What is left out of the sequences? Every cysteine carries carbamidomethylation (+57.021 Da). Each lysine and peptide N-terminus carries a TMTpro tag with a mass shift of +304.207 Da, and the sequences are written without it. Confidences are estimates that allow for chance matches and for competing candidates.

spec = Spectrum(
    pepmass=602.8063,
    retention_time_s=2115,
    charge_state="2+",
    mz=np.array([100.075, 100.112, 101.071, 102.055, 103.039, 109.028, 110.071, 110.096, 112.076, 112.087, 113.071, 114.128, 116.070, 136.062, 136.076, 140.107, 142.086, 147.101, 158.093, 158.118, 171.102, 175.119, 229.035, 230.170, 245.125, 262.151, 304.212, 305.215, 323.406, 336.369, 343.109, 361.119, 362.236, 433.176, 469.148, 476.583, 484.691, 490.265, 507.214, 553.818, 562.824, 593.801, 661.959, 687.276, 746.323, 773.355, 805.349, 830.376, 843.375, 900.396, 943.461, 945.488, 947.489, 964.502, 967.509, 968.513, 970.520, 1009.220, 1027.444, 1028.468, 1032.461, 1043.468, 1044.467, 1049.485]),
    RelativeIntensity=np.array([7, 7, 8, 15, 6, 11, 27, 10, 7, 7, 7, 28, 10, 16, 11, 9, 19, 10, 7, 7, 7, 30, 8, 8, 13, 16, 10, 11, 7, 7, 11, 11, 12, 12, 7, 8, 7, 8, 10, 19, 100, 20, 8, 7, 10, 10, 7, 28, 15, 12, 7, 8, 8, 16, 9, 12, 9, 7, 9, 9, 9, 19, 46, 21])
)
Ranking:
1. GPAY[+79.9663]GLSR - confident, 99%
Modifications: phosphorylation on Y4
Share of listed intensity explained: 26%
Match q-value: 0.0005
Precursor neutral mass: 1203.598 Da
Ions assigned:
* 112.087 = immonium R-NH3
* 136.076 = immonium Y
* 158.093 = y1-NH3
* 175.119 = y1
* 245.125 = y2-NH3
* 262.151 = y2
* 305.215 = cleaved tag
* 362.236 = b1
* 469.148 = internal PAY[+79.9663]G
* 553.818 = precursor-H3PO4(2+)
* 593.801 = precursor-H2O(2+)
* 746.323 = y6
* 773.355 = b4
* 830.376 = b5
* 843.375 = y7
* 943.461 = b6

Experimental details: The sample originates from Homo sapiens. Conditions of this sample: material: pancreatic cancer cells. Proteins were cut into peptides with trypsin. Mass spectrometer: Orbitrap Exploris 480. Fragmentation method: HCD.